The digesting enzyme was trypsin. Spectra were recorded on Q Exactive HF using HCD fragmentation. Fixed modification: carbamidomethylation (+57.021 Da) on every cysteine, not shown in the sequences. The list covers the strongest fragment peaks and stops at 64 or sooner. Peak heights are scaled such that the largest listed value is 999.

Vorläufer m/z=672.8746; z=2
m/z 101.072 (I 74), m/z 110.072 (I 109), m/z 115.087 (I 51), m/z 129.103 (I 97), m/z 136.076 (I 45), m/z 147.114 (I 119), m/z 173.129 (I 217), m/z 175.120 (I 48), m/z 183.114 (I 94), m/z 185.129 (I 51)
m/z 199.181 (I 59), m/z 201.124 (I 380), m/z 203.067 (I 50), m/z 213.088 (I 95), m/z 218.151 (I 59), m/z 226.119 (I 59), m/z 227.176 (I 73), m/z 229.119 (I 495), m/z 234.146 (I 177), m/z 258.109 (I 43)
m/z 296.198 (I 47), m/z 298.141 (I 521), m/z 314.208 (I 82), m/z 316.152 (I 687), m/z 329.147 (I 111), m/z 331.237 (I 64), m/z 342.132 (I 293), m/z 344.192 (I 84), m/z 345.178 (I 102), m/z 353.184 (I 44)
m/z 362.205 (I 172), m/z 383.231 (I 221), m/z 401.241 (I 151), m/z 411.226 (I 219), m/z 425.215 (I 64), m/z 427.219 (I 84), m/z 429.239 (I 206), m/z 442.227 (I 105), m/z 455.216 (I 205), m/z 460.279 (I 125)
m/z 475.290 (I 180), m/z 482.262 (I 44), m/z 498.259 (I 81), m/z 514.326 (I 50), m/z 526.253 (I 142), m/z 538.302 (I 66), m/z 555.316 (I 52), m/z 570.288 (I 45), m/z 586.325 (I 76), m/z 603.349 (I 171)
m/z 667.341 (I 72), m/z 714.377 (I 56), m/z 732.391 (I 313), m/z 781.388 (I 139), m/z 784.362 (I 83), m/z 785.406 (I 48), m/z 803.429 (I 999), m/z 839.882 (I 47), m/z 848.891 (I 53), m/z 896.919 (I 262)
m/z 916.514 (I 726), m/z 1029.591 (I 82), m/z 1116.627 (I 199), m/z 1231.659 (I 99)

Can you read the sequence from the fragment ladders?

With a charge of 2+, the precursor at m/z 672.8746 amounts to 1343.735 Da as a neutral molecule.

We read the y series from the C-terminus, starting from water plus a proton (19.018):
y1 147.114: +128.096 = K
y2 234.146: +87.032 = S
y3 362.205: +128.059 = Q
y4 475.290: +113.085 = L/I
y5 603.349: +128.059 = Q
y6 732.391: +129.042 = E
y7 803.429: +71.038 = A
y8 916.514: +113.085 = L/I
y9 1029.591: +113.077 = L/I
y10 1116.627: +87.036 = S
y11 1231.659: +115.032 = D
End of the y ladder to MH+: 113.08 = L/I

b-ion series, N-terminus onward, starting at 1.007 (a proton):
b2 229.119: +228.112 = perhaps D + L/I, or E + V, or M + P (order unknown)
b3 316.152: +87.033 = S
b4 429.239: +113.087 = L/I

matched_peptide = LDSLLAEQLQSK; calculated_mass = 1343.730 Da. The ladders do not distinguish L from I.

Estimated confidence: 0.99
Explained peaks:
- 101.07: imm. Q
- 129.10: y1-H2O
- 147.11: y1
- 185.13: int(LA)
- 199.18: int(LL-CO)
- 201.12: a2
- 203.07: int(DS)
- 227.18: int(LL)
- 229.12: b2
- 234.15: y2
- 258.11: int(EQ)
- 296.20: int(SLL-H2O)
- 298.14: b3-H2O
- 314.21: int(SLL)
- 316.15: b3
- 329.15: int(AEQ)
- 344.19: y3-H2O
- 345.18: y3-NH3
- 362.21: y3
- 401.24: a4
- 411.23: b4-H2O
- 429.24: b4
- 475.29: y4
- 586.33: y5-NH3
- 603.35: y5
- 714.38: y6-H2O
- 732.39: y6
- 803.43: y7
- 916.51: y8
- 1029.59: y9
- 1116.63: y10
- 1231.66: y11